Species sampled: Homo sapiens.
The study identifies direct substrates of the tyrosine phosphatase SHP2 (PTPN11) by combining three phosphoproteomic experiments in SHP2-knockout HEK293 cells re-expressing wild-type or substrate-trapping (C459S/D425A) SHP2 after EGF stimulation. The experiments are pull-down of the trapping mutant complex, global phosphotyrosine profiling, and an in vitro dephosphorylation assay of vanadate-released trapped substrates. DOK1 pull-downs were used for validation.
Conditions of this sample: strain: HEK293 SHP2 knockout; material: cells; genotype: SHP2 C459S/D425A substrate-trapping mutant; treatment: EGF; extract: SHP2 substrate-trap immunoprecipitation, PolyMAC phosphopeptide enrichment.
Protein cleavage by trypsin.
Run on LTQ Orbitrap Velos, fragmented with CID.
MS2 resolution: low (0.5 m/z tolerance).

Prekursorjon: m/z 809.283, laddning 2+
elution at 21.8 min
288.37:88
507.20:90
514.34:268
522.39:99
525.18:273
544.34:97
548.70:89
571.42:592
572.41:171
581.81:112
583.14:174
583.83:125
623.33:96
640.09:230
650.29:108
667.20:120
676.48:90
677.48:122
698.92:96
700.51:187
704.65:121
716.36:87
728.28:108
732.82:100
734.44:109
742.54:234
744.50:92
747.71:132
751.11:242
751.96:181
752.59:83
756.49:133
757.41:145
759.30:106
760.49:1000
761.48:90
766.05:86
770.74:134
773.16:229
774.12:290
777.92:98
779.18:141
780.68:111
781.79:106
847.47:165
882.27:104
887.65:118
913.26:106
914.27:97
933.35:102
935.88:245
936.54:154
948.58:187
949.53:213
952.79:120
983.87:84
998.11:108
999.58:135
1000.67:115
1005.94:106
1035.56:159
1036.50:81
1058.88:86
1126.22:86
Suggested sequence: S[+79.9663]GDY[+79.9663]STM[+15.9949]EGPELR (highly likely, 95%)
Mods: phosphorylation on S1, phosphorylation on Y4 and oxidation on M7
Elemental formula: C59H94N16O31P2S
Intensity explained: 31%
Cleavages seen: 7 of 12
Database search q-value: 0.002
Protein match: Rho GTPase-activating protein 39 (ARHGAP39, Q9C0H5)
Measured neutral mass: 1616.551 Da
Ions assigned: y2 288.37, y4 514.34, y5 571.42, y6 700.51, y7 847.47, y8 948.58, y9 1035.56, b4 583.14, precursor-H3PO4++ 760.49, y5 isotope 572.41, y9 isotope 1036.50